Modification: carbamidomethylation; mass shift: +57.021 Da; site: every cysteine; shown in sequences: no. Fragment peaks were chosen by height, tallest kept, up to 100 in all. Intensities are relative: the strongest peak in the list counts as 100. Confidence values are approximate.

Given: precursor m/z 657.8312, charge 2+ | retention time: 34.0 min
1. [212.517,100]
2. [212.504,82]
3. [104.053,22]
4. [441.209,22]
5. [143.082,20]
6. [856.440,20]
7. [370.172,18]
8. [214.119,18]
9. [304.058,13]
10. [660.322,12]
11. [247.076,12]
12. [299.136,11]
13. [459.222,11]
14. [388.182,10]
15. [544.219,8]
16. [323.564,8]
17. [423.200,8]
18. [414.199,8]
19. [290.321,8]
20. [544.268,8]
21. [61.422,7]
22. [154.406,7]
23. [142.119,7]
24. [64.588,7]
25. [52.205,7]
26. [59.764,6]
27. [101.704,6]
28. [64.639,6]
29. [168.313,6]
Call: AAASSAPVPVSDDK
Assignment confidence: 90%
Calculated monoisotopic mass: 1313.6463 Da
Mass error: +1.2 ppm
Protein: Uncharacterized protein (CNAG_00534, J9VH15)
Protein positions: 37-50
Protein's organism: Cryptococcus neoformans
Residues the ladder does not order: P7-V8, P9-K14
Peak annotations: 660.322 = y_6+; 856.440 = y_8+; 143.082 = b_2+; 214.119 = b_3+; 388.182 = b_5+; 459.222 = b_6+; 370.172 = b_5-H2O+; 441.209 = b_6-H2O+

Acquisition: The biological material was derived from Cryptococcus neoformans VNI. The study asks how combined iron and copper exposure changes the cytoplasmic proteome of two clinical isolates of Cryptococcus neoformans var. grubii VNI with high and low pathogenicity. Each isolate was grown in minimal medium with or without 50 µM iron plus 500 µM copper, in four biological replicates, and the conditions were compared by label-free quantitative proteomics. Experimental condition: strain: clinical isolate 2807 (VNI); material: cytoplasmic protein extract of yeast cells; medium: minimal medium. The proteins had been digested by trypsin. The experiment used Q Exactive HF as its mass spectrometer.